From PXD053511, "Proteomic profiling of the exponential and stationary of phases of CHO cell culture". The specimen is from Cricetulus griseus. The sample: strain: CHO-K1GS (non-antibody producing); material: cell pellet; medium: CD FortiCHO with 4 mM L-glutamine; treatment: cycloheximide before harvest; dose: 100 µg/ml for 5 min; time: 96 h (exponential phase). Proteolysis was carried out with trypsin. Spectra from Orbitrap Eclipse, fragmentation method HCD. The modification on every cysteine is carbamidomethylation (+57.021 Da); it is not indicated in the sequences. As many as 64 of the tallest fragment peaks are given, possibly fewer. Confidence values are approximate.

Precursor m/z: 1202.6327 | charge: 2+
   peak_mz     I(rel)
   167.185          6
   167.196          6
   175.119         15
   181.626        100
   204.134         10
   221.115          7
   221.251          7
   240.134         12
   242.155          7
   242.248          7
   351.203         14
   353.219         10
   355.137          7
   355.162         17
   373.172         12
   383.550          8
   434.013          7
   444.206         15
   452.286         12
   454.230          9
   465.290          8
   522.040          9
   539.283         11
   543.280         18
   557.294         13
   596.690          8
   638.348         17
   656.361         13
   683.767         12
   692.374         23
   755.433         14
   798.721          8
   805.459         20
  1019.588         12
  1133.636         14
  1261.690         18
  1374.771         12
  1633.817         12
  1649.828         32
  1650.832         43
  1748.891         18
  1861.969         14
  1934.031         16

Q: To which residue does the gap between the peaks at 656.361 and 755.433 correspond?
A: A gap of 99.072 fits valine (V), residue mass 99.068.

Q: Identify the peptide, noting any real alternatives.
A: VDASVALVCDIQNTIINNLFGK (firm)

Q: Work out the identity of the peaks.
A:
  204.134 y2
  351.203 y3
  692.374 y6
  805.459 y7
  1019.588 y9
  1133.636 y10
  1261.690 y11
  1374.771 y12
  1649.828 y14
  1748.891 y15
  1861.969 y16
  373.172 b4
  543.280 b6
  656.361 b7
  755.433 b8
  355.162 b4-H2O
  454.230 b5-H2O
  638.348 b7-H2O
  1650.832 y14 isotope

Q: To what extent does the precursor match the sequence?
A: By calculation the m/z is 1202.6307, which means an error of +1.7 ppm.

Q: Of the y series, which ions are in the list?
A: y2, y3, y6, y7, y9, y10, y11, y12, y14, y15 and y16.

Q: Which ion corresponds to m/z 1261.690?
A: Assignment for m/z 1261.690: y11, i.e. the last 11 residues (QNTIINNLFGK), charge 1+.

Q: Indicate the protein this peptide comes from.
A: Short/branched chain specific acyl-CoA dehydrogenase, mitochondrial (Acadsb, A0A061IBC7), residues 131 to 152; it is shared, with other genes numbering 2.